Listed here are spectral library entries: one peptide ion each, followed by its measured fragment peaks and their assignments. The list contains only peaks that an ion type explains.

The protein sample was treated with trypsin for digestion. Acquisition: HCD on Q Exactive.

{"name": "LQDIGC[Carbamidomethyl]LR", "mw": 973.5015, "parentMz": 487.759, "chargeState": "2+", "msms": [[86.097, 100, "Imm-L/I"], [733.365, 56, "y6"], [505.254, 26, "y4"], [618.337, 21, "y5"], [242.150, 19, "b2"], [175.119, 15, "y1"], [201.123, 13, "int DI-CO"], [218.059, 12, "int GC[Carbamidomethyl]"], [225.123, 10, "b2-NH3"], [357.176, 10, "b3"], [422.211, 10, "y7-H2O++"], [844.397, 9, "y7-NH3"], [133.043, 8, "Imm-C(cam)"], [229.118, 7, "int DI"], [244.092, 6, "int QD"], [861.421, 6, "y7"], [101.071, 5, "Imm-Q"], [84.045, 4, "Imm-Q-NH3"], [214.155, 3, "a2"], [431.216, 3, "y7++"], [340.149, 3, "b3-NH3"], [288.203, 3, "y2"], [448.235, 1, "y3"]]}
How sure: secure

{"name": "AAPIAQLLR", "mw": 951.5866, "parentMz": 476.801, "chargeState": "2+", "msms": [[70.066, 100, "Imm-P"], [86.097, 85, "Imm-L/I"], [600.382, 54, "y5"], [405.763, 47, "y7++"], [175.119, 25, "y1"], [115.087, 17, "a2"], [713.466, 17, "y6"], [810.521, 12, "y7"], [84.045, 11, "Imm-Q-NH3"], [143.082, 11, "b2"], [288.203, 7, "y2"], [529.349, 7, "y4"], [401.285, 6, "y3"], [101.071, 5, "Imm-Q"], [282.180, 5, "int API"], [158.092, 4, "y1-NH3"]]}
How sure: secure

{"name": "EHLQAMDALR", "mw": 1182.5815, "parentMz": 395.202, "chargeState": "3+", "msms": [[86.097, 100, "Imm-L/I"], [474.265, 72, "y4"], [104.053, 52, "Imm-M"], [175.119, 50, "y1"], [359.239, 30, "y3"], [110.072, 27, "Imm-H"], [84.045, 25, "Imm-E-H2O"], [579.289, 24, "b5"], [508.251, 19, "b4"], [288.202, 17, "y2"], [267.109, 17, "b2"], [249.099, 14, "b2-H2O"], [101.071, 12, "Imm-Q"], [380.192, 12, "b3"], [605.307, 12, "y5"], [490.238, 10, "b4-H2O"], [676.344, 9, "y6"], [158.092, 9, "y1-NH3"], [362.183, 8, "b3-H2O"], [102.055, 7, "a1"], [242.151, 6, "int LQ"], [112.087, 6, "Imm-R-NH3"], [271.177, 6, "y2-NH3"], [88.040, 6, "Imm-D"]]}
How sure: secure

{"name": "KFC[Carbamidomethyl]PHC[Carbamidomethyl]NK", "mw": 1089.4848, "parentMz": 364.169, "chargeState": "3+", "msms": [[84.081, 100, "Imm-K-NH3"], [655.297, 22, "y5"], [120.081, 22, "Imm-F"], [129.102, 21, "y1-H2O"], [421.185, 9, "y3"], [110.072, 7, "Imm-H"], [358.493, 7, "prec-NH3+++"], [481.703, 7, "y7++"], [147.113, 6, "y1"], [328.151, 5, "y5++"], [130.086, 5, "y1-NH3"], [558.245, 5, "y4"], [133.043, 4, "Imm-C(cam)"], [279.627, 3, "y4++"], [408.168, 3, "y6++"], [395.149, 3, "int C[Carbamidomethyl]PH"], [399.656, 2, "y6-NH3++"], [419.172, 2, "b3-NH3"], [473.190, 2, "y7-NH3++"], [509.193, 2, "int PHC[Carbamidomethyl]N"], [259.144, 2, "b2-NH3"], [261.155, 2, "y2"], [464.682, 2, "b7-NH3++ 13C"], [464.184, 1, "b7-NH3++"], [407.162, 1, "b6-NH3++"], [638.277, 1, "y5-NH3"], [653.288, 1, "b5-NH3"]]}
How sure: secure

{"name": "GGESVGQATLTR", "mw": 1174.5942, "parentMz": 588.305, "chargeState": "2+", "msms": [[746.415, 100, "y7"], [561.335, 21, "y5"], [313.114, 17, "b4-H2O"], [845.483, 15, "y8"], [932.518, 15, "y9"], [102.055, 14, "Imm-E"], [331.122, 11, "b4"], [244.092, 11, "b3"], [115.051, 9, "b2"], [689.392, 9, "y6"], [490.300, 9, "y4"], [412.183, 8, "b5-H2O"], [175.119, 8, "y1"], [217.081, 6, "int ES"], [402.197, 6, "a5"], [276.167, 6, "y2"], [729.388, 6, "y7-NH3"], [159.113, 5, "int SV-CO"], [199.071, 5, "int ES-H2O"], [84.045, 5, "Imm-E-H2O"], [389.252, 5, "y3"], [87.056, 5, "a2"], [728.404, 2, "y7-H2O"], [430.192, 2, "b5"], [169.097, 2, "int SV-H2O"], [226.083, 2, "b3-H2O"], [187.071, 2, "int GE"], [187.107, 1, "int SV"], [216.098, 1, "a3"]]}
How sure: secure

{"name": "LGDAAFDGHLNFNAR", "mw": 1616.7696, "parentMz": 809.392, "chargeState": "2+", "msms": [[928.474, 100, "y8"], [1043.502, 94, "y9"], [1190.570, 93, "y10"], [621.310, 66, "y5"], [734.394, 66, "y6"], [666.825, 63, "y12++"], [286.140, 60, "b3"], [595.788, 51, "y10++"], [800.884, 49, "prec-NH3++"], [175.119, 45, "y1"], [800.386, 41, "prec-H2O++"], [631.306, 41, "y11++"], [871.453, 41, "y7"], [315.130, 39, "int GDAA"], [428.214, 36, "b5"], [1261.609, 34, "y11"], [357.176, 34, "b4"], [752.848, 33, "y14++"], [724.341, 28, "y13++"], [507.268, 27, "y4"], [400.219, 25, "a5"], [360.198, 21, "y3"], [997.468, 21, "b10"], [329.182, 18, "a4"], [244.092, 18, "int GDA"], [120.081, 17, "Imm-F"], [246.156, 16, "y2"], [464.742, 14, "y8++"], [171.113, 13, "b2"]]}
How sure: secure